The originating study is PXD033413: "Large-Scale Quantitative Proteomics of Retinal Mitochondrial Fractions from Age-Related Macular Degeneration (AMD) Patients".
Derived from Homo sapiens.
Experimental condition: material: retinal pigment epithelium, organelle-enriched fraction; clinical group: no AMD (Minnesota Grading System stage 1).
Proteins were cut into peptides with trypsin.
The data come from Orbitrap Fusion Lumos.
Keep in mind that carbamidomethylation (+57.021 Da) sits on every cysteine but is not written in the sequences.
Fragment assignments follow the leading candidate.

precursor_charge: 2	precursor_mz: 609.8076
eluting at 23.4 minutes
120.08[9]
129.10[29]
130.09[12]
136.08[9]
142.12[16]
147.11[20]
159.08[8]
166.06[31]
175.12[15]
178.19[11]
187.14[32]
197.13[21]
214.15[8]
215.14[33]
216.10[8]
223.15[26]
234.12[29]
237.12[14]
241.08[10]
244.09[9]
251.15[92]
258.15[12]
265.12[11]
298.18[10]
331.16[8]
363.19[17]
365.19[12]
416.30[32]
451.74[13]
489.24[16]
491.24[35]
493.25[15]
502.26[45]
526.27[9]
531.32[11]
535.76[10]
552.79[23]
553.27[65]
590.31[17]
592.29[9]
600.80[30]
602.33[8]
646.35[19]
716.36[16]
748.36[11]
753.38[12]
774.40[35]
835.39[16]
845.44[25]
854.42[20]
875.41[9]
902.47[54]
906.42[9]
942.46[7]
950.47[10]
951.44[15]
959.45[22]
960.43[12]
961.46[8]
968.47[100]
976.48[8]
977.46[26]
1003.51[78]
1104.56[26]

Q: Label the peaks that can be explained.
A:
m/z 147.11: y1 +K
m/z 363.19: y3 +SE
m/z 491.24: y5 +GA
m/z 590.31: y6 +V
m/z 753.38: y7 +Y
m/z 854.42: y8 +T
m/z 968.47: y9 +N
m/z 553.27: y10^2 +H
m/z 251.15: b2 +LH
m/z 365.19: b3 +N
m/z 129.10: y1-H2O
m/z 130.09: y1-NH3
m/z 258.15: y2-H2O
m/z 237.12: y5-H2O^2
m/z 950.47: y9-H2O
m/z 951.44: y9-NH3
m/z 223.15: a2
m/z 600.80: prec-H2O^2
m/z 216.10: int GAS
m/z 136.08: imm Y

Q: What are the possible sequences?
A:
1. LHNTYVGASEK: 99%
Probable second peptide in the scan: EEGGENLDQAR [z=2] - y1 175.12, y4 489.24, y5 602.33, y6 716.36, y9 959.45